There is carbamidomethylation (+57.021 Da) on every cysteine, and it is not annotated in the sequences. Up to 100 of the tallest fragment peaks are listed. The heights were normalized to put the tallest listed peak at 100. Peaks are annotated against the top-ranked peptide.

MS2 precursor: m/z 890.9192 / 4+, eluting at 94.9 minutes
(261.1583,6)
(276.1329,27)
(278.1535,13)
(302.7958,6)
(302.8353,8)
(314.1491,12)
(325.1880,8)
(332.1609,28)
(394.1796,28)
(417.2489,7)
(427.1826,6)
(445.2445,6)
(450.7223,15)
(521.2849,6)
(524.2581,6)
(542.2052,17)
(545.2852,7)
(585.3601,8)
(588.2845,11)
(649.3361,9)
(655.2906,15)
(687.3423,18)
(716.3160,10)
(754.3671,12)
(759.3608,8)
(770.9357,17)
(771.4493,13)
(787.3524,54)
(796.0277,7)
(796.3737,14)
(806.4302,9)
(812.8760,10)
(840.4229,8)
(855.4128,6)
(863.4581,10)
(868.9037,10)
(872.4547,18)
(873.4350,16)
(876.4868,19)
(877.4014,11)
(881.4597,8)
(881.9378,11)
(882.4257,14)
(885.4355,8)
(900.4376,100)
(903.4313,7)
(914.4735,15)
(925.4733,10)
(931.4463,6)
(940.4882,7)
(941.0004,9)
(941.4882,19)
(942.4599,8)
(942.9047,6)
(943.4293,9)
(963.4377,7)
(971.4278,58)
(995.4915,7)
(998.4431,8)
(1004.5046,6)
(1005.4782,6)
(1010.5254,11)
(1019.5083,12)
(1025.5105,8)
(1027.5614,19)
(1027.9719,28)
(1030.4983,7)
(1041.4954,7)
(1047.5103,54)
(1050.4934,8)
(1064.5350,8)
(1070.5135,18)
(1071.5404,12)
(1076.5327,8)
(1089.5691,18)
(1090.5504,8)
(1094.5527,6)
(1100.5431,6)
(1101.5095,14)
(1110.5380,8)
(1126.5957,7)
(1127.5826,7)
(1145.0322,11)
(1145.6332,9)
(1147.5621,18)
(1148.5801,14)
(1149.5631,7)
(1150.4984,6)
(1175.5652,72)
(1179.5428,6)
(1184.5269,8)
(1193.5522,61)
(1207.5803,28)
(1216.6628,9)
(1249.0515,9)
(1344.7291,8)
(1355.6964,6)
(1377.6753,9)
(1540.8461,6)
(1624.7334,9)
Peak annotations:
278.1535	y2
840.4229	y7
941.4882	y8
1070.5135	y9
1207.5803	y10
1377.6753	y12
1624.7334	y14
812.8760	y14++
877.4014	y15++
942.9047	y16++
971.4278	y17++
1027.9719	y18++
1101.5095	y19++
1145.0322	y20++
1193.5522	y21++
796.0277	y21+++
716.3160	b5
787.3524	b6
394.1796	b6++
900.4376	b7
450.7223	b7++
1047.5103	b8
524.2581	b8++
1175.5652	b9
588.2845	b9++
1184.5269	y21-H2O++
1249.0515	y22-NH3++
882.4257	b7-H2O
1030.4983	b8-NH3
759.3608	a6
1019.5083	a8
261.1583	internal-LF
276.1329	internal-FQ
314.1491	internal-PSF-H2O
332.1609	internal-PSF
445.2445	internal-PSFL
Interpretation: [Delta:H(2)C(2)]-FRCPEALFQPSFLGMESCGIHETTFNSIMK
Confidence: favoured, 70%
Next best: another sequence or form (outside chance, 30%)
Precursor neutral mass: 3559.648 Da

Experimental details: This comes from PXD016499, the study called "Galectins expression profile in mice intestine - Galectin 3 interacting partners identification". In terms of species, the sample is from Mus musculus. Sample details: strain: C57BL/6; material: jejunum enterocytes. The proteins underwent trypsin digestion. The experiment used HCD for fragmentation.